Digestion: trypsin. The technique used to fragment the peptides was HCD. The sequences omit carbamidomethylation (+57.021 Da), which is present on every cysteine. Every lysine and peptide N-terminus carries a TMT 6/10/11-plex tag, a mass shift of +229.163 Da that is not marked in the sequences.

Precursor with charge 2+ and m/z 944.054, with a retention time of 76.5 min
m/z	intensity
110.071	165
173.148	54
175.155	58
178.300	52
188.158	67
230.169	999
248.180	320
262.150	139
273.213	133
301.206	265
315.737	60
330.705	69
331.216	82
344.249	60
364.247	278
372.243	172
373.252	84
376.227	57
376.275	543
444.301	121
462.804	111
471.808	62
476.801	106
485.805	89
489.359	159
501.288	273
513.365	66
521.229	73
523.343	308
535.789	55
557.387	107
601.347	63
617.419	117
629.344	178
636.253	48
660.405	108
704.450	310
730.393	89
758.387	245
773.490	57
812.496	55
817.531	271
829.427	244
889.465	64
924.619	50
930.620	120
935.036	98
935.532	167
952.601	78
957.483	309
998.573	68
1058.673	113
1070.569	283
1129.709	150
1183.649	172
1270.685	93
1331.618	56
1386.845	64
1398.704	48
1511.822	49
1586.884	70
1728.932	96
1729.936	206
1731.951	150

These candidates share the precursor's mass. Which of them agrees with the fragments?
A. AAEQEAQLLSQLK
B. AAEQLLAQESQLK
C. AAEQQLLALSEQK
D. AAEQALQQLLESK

Choose A, AAEQEAQLLSQLK.

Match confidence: 99%
Fragment matches: 230.169 [cleaved tag], 273.213 [a1+], 301.206 [b1+], 344.249 [a2+], 372.243 [b2+], 376.275 [y1+], 489.359 [y2+], 501.288 [b3+], 601.347 [a4+], 617.419 [y3+], 629.344 [b4+], 704.450 [y4+], 730.393 [a5+], 758.387 [b5+], 817.531 [y5+], 829.427 [b6+], 930.620 [y6+], 935.036 [p-H2O++], 935.532 [p-NH3++], 957.483 [b7+], 1058.673 [y7+], 1070.569 [b8+], 1129.709 [y8+], 1183.649 [b9+], 1270.685 [b10+], 1511.822 [b12+], 1586.884 [y12+]